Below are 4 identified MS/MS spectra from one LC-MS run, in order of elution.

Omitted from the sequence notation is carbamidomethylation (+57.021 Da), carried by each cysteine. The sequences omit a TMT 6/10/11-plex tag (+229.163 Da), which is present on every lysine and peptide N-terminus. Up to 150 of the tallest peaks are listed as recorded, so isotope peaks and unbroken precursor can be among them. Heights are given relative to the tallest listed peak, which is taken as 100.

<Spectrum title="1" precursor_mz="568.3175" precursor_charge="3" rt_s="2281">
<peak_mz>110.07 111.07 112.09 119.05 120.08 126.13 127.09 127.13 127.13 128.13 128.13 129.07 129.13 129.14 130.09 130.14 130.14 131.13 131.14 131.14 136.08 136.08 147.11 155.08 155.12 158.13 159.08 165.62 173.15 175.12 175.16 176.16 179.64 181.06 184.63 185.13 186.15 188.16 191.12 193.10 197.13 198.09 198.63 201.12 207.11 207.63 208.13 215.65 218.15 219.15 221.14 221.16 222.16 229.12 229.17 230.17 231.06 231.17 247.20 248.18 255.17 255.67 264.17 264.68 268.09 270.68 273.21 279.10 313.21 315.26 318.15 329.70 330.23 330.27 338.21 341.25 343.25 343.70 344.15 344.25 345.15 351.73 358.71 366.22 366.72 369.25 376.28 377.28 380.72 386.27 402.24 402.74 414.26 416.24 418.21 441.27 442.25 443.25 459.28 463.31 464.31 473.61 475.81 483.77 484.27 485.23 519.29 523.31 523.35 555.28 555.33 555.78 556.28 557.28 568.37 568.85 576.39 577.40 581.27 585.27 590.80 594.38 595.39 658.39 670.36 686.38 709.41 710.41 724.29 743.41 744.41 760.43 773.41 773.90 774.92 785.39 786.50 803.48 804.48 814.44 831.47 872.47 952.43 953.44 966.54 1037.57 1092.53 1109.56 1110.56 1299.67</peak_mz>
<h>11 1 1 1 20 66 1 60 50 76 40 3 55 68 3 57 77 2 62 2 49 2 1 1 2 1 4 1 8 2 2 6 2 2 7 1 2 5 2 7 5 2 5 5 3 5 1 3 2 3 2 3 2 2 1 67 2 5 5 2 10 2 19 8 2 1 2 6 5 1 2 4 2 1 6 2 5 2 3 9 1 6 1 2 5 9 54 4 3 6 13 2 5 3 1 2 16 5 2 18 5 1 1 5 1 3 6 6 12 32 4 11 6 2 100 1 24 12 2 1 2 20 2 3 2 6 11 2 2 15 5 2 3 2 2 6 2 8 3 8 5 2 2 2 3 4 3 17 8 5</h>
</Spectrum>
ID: RPGYGAYDAFK
Reliability: 0.99
Not ruled out: none in contention
PTMs: only the fixed ones
Elemental formula: C74[13C]8H121N17[15N]2O20
Backbone bonds with an ion: 8 of 10
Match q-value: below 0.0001
Species: Mus musculus
Neutral mass: 1701.931 Da
Fragment annotation:
- y1, 376.28
- y2, 523.35
- y3, 594.38
- y4, 709.41
- y5, 872.47
- b1, 386.27
- b3++, 270.68
- b5, 760.43
- b5++, 380.72
- b6, 831.47
- b6++, 416.24
- b8, 1109.56
- b8++, 555.28
- b9++, 590.80
- y10-H2O, 1299.67
- b3-NH3, 523.31
- b4-NH3, 686.38
- b4-NH3++, 343.70
- b5-NH3, 743.41
- b6-NH3, 814.44
- b8-NH3, 1092.53
- a6, 803.48
- internal PG-CO, 127.09
- internal GA, 129.07
- internal PG, 155.08
- internal YD, 279.10
- internal PGY, 318.15
- immonium R-NH3, 112.09
- immonium F, 120.08
- immonium Y, 136.08
- cleaved tag, 230.17
- reporter ion, 126.13
- reporter ion, 127.13
- reporter ion, 127.13
- reporter ion, 128.13
- reporter ion, 128.13
- reporter ion, 129.13
- reporter ion, 129.14
- reporter ion, 130.14
- reporter ion, 130.14
- reporter ion, 131.13
- reporter ion, 131.14
- reporter ion, 131.14
- cleaved tag iso1, 231.17
- y1 iso1, 377.28
- b8++ iso1, 555.78
- b8++ iso2, 556.28
- y3 iso1, 595.39
- y4 iso1, 710.41
- b5-NH3 iso1, 744.41
- a6 iso1, 804.48
- b8 iso1, 1110.56

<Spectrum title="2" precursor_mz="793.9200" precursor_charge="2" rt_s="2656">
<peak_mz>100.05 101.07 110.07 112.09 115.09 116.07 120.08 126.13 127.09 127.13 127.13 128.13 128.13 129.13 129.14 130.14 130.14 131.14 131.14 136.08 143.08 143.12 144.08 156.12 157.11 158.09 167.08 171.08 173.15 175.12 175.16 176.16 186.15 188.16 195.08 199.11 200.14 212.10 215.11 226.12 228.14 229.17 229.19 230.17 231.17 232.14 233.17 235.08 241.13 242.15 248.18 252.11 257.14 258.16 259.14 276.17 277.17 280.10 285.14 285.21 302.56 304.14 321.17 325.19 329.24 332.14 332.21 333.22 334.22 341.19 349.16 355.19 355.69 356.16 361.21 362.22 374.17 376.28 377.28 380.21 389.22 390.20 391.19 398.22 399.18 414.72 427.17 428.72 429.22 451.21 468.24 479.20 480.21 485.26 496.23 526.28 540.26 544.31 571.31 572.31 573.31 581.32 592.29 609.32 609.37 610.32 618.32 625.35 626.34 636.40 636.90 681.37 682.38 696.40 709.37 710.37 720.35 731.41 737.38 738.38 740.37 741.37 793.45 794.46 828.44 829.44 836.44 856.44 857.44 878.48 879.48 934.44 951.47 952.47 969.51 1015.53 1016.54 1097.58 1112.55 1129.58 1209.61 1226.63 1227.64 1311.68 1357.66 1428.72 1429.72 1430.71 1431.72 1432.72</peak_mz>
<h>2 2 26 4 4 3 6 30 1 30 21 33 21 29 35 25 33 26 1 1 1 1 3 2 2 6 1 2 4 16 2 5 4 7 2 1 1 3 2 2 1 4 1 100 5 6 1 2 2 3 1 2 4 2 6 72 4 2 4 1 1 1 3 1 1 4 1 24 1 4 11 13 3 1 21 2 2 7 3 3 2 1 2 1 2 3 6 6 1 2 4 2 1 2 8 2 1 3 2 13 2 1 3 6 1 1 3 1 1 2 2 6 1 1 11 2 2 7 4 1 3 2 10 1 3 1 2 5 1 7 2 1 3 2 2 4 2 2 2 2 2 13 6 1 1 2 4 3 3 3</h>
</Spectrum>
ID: MPNHFLQVDTR
Reliability: 0.99
Not ruled out: none in contention
PTMs: only the fixed ones
Elemental formula: C67[13C]4H112N19[15N]O19S
Backbone bonds with an ion: 10 of 10
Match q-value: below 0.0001
Species: Mus musculus
Neutral mass: 1585.825 Da
Fragment annotation:
- y1, 175.12
- y2, 276.17
- y3, 391.19
- y5, 618.32
- y6, 731.41
- y7, 878.48
- y8, 1015.53
- y9, 1129.58
- y10, 1226.63
- b1, 361.21
- b3, 572.31
- b4, 709.37
- b5, 856.44
- b5++, 428.72
- b6, 969.51
- b6++, 485.26
- b7, 1097.58
- b9, 1311.68
- y1-H2O, 157.11
- y1-NH3, 158.09
- y2-H2O, 258.16
- y2-NH3, 259.14
- y3-NH3, 374.17
- y9-NH3, 1112.55
- y10-NH3, 1209.61
- a1, 333.22
- a3, 544.31
- a4, 681.37
- a5, 828.44
- internal QV-CO, 200.14
- internal PN, 212.10
- internal QV, 228.14
- internal LQ, 242.15
- internal NH, 252.11
- internal HF-CO, 257.14
- internal HF, 285.14
- internal PNH, 349.16
- internal FLQ, 389.22
- internal HFL, 398.22
- internal NHF, 399.18
- internal PNHF, 496.23
- internal HFLQ, 526.28
- internal PNHFL, 609.32
- internal PNHFLQ, 737.38
- immonium Q, 101.07
- immonium H, 110.07
- immonium R-NH3, 112.09
- immonium F, 120.08
- cleaved tag, 230.17
- reporter ion, 126.13
- reporter ion, 127.13
- reporter ion, 127.13
- reporter ion, 128.13
- reporter ion, 128.13
- reporter ion, 129.13
- reporter ion, 129.14
- reporter ion, 130.14
- reporter ion, 130.14
- reporter ion, 131.14
- reporter ion, 131.14
- cleaved tag iso1, 231.17
- y2 iso1, 277.17
- a1 iso1, 334.22
- b1 iso1, 362.22
- b5++ iso1, 429.22
- b3 iso1, 573.31
- internal PNHFL iso1, 610.32
- a4 iso1, 682.38
- b4 iso1, 710.37
- internal PNHFLQ iso1, 738.38
- a5 iso1, 829.44
- b5 iso1, 857.44
- y7 iso1, 879.48
- y8 iso1, 1016.54
- y10 iso1, 1227.64

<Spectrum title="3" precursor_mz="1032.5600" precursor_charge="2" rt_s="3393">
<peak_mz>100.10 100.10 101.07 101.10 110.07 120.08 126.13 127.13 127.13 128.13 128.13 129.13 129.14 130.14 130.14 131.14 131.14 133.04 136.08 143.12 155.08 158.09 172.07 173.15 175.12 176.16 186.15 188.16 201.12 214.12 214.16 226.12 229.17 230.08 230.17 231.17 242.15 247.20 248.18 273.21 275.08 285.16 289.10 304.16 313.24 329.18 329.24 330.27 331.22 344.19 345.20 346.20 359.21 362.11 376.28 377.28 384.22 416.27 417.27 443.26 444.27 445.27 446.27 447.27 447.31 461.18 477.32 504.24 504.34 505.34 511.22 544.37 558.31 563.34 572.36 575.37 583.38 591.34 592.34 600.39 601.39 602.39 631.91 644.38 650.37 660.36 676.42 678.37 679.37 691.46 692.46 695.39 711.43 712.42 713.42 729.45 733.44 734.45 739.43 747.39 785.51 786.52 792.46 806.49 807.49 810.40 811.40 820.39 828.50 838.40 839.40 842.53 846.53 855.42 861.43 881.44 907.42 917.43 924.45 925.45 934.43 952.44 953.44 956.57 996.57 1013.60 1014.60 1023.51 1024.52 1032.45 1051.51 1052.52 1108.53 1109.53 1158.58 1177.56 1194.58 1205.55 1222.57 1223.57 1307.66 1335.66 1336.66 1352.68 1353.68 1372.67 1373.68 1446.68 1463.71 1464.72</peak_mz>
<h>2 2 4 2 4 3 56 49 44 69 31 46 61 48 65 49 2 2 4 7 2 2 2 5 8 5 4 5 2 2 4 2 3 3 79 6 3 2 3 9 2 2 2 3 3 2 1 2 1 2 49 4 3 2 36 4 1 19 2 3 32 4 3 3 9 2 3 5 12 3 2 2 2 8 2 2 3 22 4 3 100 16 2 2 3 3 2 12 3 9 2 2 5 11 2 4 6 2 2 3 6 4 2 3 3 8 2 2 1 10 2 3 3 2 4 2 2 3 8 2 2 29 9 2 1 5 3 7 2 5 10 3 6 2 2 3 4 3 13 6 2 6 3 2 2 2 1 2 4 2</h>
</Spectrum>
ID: DVFSCNVGNLQPGAK
Reliability: 0.99
Not ruled out: none in contention
PTMs: only the fixed ones
Elemental formula: C84[13C]8H148N22[15N]2O27S
Backbone bonds with an ion: 14 of 14
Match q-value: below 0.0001
Species: Mus musculus
Neutral mass: 2063.105 Da
Fragment annotation:
- y1, 376.28
- y2, 447.31
- y3, 504.34
- y4, 601.39
- y5, 729.45
- y6, 842.53
- y7, 956.57
- y8, 1013.60
- b1, 345.20
- b2, 444.27
- b3, 591.34
- b4, 678.37
- b5, 838.40
- b6, 952.44
- b7, 1051.51
- b8, 1108.53
- b9, 1222.57
- b10, 1335.66
- b11, 1463.71
- y4-H2O, 583.38
- y5-NH3, 712.42
- y8-NH3, 996.57
- b4-H2O, 660.36
- b5-H2O, 820.39
- b6-H2O, 934.43
- b9-NH3, 1205.55
- b11-NH3, 1446.68
- a2, 416.27
- a3, 563.34
- a4, 650.37
- a5, 810.40
- a6, 924.45
- a7, 1023.51
- a9, 1194.58
- a10, 1307.66
- internal PG, 155.08
- internal GN, 172.07
- internal NV, 214.12
- internal LQ-CO, 214.16
- internal QP, 226.12
- internal LQ, 242.15
- internal CN, 275.08
- internal GNL, 285.16
- internal SCN, 362.11
- internal VGNL, 384.22
- internal SCNV, 461.18
- immonium Q, 101.07
- immonium F, 120.08
- immonium C(cam), 133.04
- cleaved tag, 230.17
- reporter ion, 126.13
- reporter ion, 127.13
- reporter ion, 127.13
- reporter ion, 128.13
- reporter ion, 128.13
- reporter ion, 129.13
- reporter ion, 129.14
- reporter ion, 130.14
- reporter ion, 130.14
- reporter ion, 131.14
- reporter ion, 131.14
- cleaved tag iso1, 231.17
- b1 iso1, 346.20
- y1 iso1, 377.28
- a2 iso1, 417.27
- b2 iso1, 445.27
- y3 iso1, 505.34
- b3 iso1, 592.34
- y4 iso1, 602.39
- b4 iso1, 679.37
- y5-NH3 iso1, 713.42
- a5 iso1, 811.40
- b5 iso1, 839.40
- a6 iso1, 925.45
- b6 iso1, 953.44
- y8 iso1, 1014.60
- a7 iso1, 1024.52
- b7 iso1, 1052.52
- b8 iso1, 1109.53
- b9 iso1, 1223.57
- b10 iso1, 1336.66
- b11 iso1, 1464.72

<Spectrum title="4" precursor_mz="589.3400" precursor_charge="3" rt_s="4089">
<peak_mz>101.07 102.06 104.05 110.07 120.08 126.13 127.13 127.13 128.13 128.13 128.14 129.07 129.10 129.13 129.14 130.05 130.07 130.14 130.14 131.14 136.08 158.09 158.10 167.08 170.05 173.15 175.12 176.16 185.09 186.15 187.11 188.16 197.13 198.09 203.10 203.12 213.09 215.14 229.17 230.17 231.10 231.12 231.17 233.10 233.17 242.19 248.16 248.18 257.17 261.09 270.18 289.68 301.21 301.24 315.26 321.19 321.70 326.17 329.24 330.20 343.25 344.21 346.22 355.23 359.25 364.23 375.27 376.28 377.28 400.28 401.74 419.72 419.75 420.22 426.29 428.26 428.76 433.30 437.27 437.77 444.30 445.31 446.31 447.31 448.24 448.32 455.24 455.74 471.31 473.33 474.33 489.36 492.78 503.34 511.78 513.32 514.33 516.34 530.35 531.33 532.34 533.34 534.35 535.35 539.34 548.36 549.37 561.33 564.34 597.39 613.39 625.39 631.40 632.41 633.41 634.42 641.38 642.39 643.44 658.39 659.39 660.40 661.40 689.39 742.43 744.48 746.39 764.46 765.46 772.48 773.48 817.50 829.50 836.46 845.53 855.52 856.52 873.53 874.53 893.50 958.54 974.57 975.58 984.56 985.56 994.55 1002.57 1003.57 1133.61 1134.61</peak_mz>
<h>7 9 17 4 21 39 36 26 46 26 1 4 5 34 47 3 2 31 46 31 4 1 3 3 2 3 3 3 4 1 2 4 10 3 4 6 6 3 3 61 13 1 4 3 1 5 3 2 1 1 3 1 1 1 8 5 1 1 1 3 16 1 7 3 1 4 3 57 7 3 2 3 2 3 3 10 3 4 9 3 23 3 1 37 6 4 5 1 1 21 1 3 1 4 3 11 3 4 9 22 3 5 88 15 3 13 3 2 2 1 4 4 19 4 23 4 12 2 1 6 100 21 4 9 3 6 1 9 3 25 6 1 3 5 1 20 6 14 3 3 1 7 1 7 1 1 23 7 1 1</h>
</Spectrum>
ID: LTSQITEMVSAK
Reliability: 0.90
Not ruled out: none in contention
PTMs: only the fixed ones
Elemental formula: C71[13C]8H138N16[15N]2O24S
Backbone bonds with an ion: 11 of 11
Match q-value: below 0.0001
Species: Mus musculus
Neutral mass: 1764.998 Da
Fragment annotation:
- y1, 376.28
- y2, 447.31
- y3, 534.35
- y4, 633.41
- y5, 764.46
- y6, 893.50
- y7, 994.55
- b1, 343.25
- b2, 444.30
- b3, 531.33
- b4, 659.39
- b5, 772.48
- b6, 873.53
- b7, 1002.57
- b8, 1133.61
- y1-NH3, 359.25
- y3-H2O, 516.34
- b2-H2O, 426.29
- b3-H2O, 513.32
- b4-H2O, 641.38
- b6-H2O, 855.52
- b7-H2O, 984.56
- a1, 315.26
- a3, 503.34
- a4, 631.40
- a5, 744.48
- a6, 845.53
- a7, 974.57
- internal VS, 187.11
- internal IT-H2O, 197.13
- internal TE-CO, 203.10
- internal MV-CO, 203.12
- internal TE-H2O, 213.09
- internal IT, 215.14
- internal TE, 231.10
- internal MV, 231.12
- internal EM-CO, 233.10
- internal EM, 261.09
- immonium Q, 101.07
- immonium E, 102.06
- immonium M, 104.05
- cleaved tag, 230.17
- reporter ion, 126.13
- reporter ion, 127.13
- reporter ion, 127.13
- reporter ion, 128.13
- reporter ion, 128.13
- reporter ion, 128.14
- reporter ion, 129.13
- reporter ion, 129.14
- reporter ion, 130.14
- reporter ion, 130.14
- reporter ion, 131.14
- cleaved tag iso1, 231.17
- y1 iso1, 377.28
- b2 iso1, 445.31
- b2 iso2, 446.31
- y2 iso1, 448.32
- b3-H2O iso1, 514.33
- b3 iso1, 532.34
- y3 iso1, 535.35
- a4 iso1, 632.41
- y4 iso1, 634.42
- b4-H2O iso1, 642.39
- b4 iso1, 660.40
- b4 iso2, 661.40
- y5 iso1, 765.46
- b5 iso1, 773.48
- b6-H2O iso1, 856.52
- b6 iso1, 874.53
- a7 iso1, 975.58
- b7-H2O iso1, 985.56
- b7 iso1, 1003.57
- b8 iso1, 1134.61

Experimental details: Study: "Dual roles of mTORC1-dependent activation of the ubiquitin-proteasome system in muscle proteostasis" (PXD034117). The origin of the sample is Mus musculus. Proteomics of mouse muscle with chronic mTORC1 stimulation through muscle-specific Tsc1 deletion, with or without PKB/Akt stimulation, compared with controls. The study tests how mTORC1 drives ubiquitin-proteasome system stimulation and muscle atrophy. Conditions of this sample: material: skeletal muscle. Protease used: trypsin. Measurements were performed with Q Exactive HF as the instrument.